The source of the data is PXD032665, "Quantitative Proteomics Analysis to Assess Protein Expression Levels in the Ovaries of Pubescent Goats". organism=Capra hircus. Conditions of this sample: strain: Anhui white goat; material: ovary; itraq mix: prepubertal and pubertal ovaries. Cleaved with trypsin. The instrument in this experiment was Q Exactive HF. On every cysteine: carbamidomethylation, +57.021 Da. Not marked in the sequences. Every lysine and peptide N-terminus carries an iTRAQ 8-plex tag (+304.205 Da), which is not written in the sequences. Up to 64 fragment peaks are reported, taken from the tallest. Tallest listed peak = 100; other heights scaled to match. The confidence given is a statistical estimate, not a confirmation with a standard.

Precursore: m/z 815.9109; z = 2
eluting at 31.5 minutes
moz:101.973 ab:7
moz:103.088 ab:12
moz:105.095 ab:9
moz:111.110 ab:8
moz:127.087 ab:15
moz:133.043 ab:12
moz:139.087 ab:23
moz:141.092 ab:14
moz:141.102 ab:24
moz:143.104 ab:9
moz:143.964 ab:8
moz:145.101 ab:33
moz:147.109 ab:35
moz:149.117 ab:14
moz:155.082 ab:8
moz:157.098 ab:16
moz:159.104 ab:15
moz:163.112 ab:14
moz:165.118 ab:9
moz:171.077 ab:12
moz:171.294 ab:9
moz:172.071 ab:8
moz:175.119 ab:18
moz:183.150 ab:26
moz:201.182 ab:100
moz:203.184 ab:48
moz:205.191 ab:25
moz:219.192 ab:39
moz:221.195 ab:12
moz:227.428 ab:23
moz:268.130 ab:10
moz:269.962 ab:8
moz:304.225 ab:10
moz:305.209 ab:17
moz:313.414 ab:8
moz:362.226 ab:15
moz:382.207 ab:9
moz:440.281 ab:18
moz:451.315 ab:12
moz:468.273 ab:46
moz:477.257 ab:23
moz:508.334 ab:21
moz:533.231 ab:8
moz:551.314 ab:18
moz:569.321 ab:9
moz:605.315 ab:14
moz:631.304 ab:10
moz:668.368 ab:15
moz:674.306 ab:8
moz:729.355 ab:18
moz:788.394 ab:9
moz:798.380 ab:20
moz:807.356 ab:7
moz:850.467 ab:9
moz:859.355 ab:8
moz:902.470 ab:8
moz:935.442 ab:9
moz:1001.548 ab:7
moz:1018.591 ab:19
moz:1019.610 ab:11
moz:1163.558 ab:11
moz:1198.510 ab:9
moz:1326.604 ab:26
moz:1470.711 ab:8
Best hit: YTCSFCGK
Confidence in the match: 0.98
Elemental formula: C57[13C]14H111N17[15N]2O20S2 | Calculated mass: 1629.8105 Da | Precursor error: -2.0 ppm | Explained intensity: 20% | Bond coverage: 6 of 7 | Measured neutral mass: 1629.807 Da | Stretches of unproven order: S4-F5
Peaks accounted for: 451.315 (y1) | 508.334 (y2) | 668.368 (y3) | 902.470 (y5) | 1163.558 (y7) | 468.273 (b1) | 569.321 (b2) | 729.355 (b3) | 551.314 (b2-H2O) | 798.380 (b4-H2O) | 440.281 (a1) | 133.043 (imm. C(cam))